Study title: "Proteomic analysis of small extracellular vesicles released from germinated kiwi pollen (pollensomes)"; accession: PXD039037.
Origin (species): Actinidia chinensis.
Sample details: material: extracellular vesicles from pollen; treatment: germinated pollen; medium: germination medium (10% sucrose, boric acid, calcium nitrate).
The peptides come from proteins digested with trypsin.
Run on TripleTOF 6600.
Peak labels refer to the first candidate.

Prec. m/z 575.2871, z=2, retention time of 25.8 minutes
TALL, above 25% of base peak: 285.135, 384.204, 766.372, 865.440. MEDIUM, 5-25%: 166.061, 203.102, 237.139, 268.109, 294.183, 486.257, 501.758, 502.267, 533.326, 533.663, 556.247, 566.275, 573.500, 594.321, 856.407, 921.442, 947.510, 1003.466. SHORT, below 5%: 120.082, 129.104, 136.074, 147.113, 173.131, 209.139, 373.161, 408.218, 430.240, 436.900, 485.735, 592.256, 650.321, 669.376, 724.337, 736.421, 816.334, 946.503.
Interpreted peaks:
mz,ion
120.082,imm. F
147.113,y1
285.135,b2
294.183,y2
384.204,b3
408.218,y3
501.758,y9++
556.247,b5
566.275,precursor-H2O++
594.321,y5
724.337,b7-H2O
766.372,y7
856.407,b8
865.440,y8
1003.466,b9
Likeliest peptide: FHVGDSVNFK
Probability correct: 0.99
Lower-ranked matches: -
Modifications: none | Elemental formula: C53H76N14O15 | Monoisotopic mass: 1148.5615 Da | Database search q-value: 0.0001 | Protein: Early nodulin-like protein (CEY00_Acc19321, A0A2R6QD18) | Taxon: Actinidia chinensis | Precursor neutral mass: 1148.560 Da | Order not fixed by the main ion series: G4-D5, S6-V7